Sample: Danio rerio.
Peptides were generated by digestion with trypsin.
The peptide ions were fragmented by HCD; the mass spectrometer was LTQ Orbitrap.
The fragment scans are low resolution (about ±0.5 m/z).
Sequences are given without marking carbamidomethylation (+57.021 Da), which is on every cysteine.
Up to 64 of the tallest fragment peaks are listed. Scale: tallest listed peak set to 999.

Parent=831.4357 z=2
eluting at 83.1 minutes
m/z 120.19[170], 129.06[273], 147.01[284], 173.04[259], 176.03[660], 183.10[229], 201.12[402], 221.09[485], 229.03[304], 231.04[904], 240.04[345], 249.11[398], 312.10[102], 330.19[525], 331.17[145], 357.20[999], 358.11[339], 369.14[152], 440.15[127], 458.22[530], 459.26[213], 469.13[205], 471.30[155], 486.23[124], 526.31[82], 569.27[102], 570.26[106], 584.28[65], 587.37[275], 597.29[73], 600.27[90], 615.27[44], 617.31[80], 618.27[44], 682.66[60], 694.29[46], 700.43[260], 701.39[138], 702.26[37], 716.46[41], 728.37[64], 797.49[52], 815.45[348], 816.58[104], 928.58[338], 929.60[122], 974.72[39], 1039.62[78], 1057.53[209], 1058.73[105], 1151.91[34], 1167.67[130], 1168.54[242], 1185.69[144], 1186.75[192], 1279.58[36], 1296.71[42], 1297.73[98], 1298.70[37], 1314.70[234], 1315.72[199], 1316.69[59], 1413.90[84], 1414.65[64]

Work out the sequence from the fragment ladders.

A neutral mass of 1660.857 Da follows from the precursor at m/z 831.4357 with charge 2+.

Stepping through the y ions from the C-terminus, beginning from water plus a proton (19.018):
y1 147.01: +127.99 = K/Q
y3 357.20: +210.19 = a gap (could be L/I + P, in either order)
y4 458.22: +101.02 = T
y5 587.37: +129.15 = E
y6 700.43: +113.06 = L/I
y7 815.45: +115.02 = D
y8 928.58: +113.13 = L/I
y9 1057.53: +128.95 = E
y10 1185.69: +128.16 = K/Q
y11 1314.70: +129.01 = E
y12 1413.90: +99.20 = V
Gap between the last y ion and the whole peptide (MH+): 247.96 = a gap (could be F + T, or M(+15.99) + T, in either order)

Reading, N- to C-terminus: <gap 247.96>VE(K/Q)ELDLET<gap 210.19>(K/Q) (unresolved stretches are given as masses). L is written for L/I.

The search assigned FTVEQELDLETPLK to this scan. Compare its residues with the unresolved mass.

FT accounts for the 247.96 gap (calc. 248.116).
PL accounts for the 210.19 gap (calc. 210.137).
The whole peptide comes to 1660.856 Da, against 1660.857 measured.

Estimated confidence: near certain, 99%
Fragment ions: 129.06 y1-H2O | 147.01 y1 | 221.09 a2 | 231.04 b2-H2O | 249.11 b2 | 330.19 b3-H2O | 357.20 y3 | 358.11 y3 13C | 458.22 y4 | 569.27 y5-H2O | 570.26 y5-NH3 | 584.28 y10-H2O++ | 587.37 y5 | 700.43 y6 | 701.39 y6 13C | 716.46 b6-H2O | 797.49 y7-H2O | 815.45 y7 | 816.58 y7 13C | 928.58 y8 | 929.60 y8 13C | 1039.62 y9-H2O | 1057.53 y9 | 1058.73 y9 13C | 1167.67 y10-H2O | 1168.54 y10-NH3 | 1185.69 y10 | 1296.71 y11-H2O | 1297.73 y11-NH3 | 1298.70 y11-NH3 13C | 1314.70 y11 | 1315.72 y11 13C | 1413.90 y12